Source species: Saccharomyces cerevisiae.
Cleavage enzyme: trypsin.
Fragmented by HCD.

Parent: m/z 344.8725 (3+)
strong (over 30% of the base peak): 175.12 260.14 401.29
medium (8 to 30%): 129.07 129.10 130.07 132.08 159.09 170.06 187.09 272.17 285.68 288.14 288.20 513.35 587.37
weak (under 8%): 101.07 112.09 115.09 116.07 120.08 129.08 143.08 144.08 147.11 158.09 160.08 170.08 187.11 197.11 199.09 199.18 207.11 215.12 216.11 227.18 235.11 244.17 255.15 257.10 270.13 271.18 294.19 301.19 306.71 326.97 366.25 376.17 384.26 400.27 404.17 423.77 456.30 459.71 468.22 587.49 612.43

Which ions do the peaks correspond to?
175.12 y1+ +R; 272.17 y2+ +P; 400.27 y3+ +K; 513.35 y4+ +I; 612.43 y5+ +V; 306.71 y5++; 423.77 y7++ +SF; 158.09 y1-NH3+; 255.15 y2-NH3+; 112.09 imm R-NH3; 120.08 imm F; 159.09 imm W

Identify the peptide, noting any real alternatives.
WSFVIKPR
Confidence: 99%

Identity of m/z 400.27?
mz=400.27; ion=y3+; description=the last 3 residues (KPR), charge 1+

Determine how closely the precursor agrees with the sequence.
Computed m/z 344.8712, giving +3.9 ppm error.